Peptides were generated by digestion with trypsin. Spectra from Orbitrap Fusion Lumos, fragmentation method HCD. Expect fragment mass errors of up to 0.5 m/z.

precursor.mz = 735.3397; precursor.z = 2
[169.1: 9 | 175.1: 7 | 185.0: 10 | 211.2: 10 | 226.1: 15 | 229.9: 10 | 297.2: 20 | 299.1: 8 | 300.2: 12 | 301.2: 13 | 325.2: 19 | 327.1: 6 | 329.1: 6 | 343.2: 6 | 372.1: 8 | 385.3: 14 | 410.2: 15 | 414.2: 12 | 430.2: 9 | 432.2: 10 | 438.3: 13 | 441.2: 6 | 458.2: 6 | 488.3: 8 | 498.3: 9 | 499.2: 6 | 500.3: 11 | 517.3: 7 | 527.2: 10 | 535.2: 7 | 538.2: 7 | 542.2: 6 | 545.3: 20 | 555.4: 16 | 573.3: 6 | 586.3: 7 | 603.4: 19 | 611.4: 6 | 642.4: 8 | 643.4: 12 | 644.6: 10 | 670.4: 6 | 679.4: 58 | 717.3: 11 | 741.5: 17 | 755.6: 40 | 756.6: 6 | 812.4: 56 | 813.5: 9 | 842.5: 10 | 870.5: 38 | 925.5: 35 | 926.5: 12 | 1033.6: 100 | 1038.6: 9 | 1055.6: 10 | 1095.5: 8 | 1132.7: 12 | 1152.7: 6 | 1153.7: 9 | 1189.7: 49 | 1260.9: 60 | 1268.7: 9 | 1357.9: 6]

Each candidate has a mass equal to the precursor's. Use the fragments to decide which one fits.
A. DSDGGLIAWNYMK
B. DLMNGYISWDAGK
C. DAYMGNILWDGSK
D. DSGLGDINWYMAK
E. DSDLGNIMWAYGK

It is A, DSDGGLIAWNYMK. The b and y ion matches total 10 for A, 2 for B, 2 for C, 4 for D and 4 for E.

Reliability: almost certain
Matched peaks:
175.1 → a2
185.0 → b2-18
300.2 → b3-18
414.2 → b5-18
432.2 → b5
441.2 → y3
517.3 → a6
538.2 → y4-17
545.3 → b6
555.4 → y4
741.5 → y5
812.4 → y6
813.5 → y6 13C
925.5 → y7
926.5 → y7 13C
1038.6 → y8
1095.5 → y9
1152.7 → y10